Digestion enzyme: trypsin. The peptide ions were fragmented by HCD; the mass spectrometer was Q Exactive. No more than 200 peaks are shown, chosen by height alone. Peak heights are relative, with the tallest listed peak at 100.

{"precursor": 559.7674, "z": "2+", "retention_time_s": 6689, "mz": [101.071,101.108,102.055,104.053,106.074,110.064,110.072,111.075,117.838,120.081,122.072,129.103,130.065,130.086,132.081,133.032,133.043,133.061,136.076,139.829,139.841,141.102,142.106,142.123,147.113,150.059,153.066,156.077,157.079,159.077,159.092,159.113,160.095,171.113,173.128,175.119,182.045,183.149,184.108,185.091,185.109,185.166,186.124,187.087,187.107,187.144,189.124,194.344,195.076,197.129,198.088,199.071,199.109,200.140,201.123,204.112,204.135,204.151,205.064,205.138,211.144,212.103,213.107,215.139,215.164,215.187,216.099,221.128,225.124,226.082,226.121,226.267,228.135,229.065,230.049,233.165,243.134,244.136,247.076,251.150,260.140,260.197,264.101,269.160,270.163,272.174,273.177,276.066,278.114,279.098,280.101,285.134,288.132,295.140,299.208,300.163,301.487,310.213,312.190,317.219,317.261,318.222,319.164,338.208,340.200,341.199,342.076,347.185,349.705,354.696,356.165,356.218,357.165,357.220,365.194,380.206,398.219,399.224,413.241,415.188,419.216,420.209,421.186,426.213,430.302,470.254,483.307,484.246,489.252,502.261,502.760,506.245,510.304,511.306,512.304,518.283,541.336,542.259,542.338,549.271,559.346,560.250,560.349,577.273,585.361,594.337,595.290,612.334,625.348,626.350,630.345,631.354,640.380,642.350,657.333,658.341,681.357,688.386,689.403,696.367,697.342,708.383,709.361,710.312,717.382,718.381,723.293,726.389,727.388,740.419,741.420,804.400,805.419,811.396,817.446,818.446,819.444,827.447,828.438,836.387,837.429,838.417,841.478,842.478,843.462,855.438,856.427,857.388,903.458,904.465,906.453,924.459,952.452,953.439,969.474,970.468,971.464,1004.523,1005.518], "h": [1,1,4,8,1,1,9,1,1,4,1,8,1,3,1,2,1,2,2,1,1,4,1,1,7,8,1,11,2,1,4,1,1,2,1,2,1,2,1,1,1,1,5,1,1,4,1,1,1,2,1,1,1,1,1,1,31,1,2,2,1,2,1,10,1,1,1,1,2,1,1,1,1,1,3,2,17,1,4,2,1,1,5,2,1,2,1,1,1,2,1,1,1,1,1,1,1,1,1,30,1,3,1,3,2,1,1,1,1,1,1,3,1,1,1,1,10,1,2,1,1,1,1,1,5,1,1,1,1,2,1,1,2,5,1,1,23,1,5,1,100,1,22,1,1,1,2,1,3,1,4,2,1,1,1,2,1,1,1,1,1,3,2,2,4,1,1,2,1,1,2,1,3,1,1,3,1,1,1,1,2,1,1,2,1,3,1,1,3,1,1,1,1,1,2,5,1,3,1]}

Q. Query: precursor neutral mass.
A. A neutral mass of 1117.520 Da follows from (m/z − 1.00728) × 2.

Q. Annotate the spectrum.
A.
y1 +M	150.059
y2 +N	264.101
b3 +LFH	398.219
b4 +L	511.306
b5 +N	625.348
b6 +T	726.389
b7 +E	855.438
b8 +N	969.474
y2-NH3	247.076
b3-H2O	380.206
b6-H2O	708.383
b6-NH3	709.361
b6-H2O^2	354.696
b7-H2O	837.429
b7-NH3	838.417
b7-H2O^2	419.216
b8-NH3	952.452
a2	233.165
a4	483.307
a7	827.447
internal-HLN	365.194
E immonium	102.055
M immonium	104.053
H immonium	110.072
F immonium	120.081
H immonium iso1	111.075
b3 iso1	399.224
b4 iso1	512.304
b5 iso1	626.350
b6 iso1	727.388

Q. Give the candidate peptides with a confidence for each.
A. LFHLNTENM (high, 99%)

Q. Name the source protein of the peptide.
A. FAS-associated death domain protein (FADD, F1NKQ7, Gallus gallus), residues 187 to 195.

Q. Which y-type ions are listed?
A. y1 and y2.

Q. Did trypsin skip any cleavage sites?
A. There are none.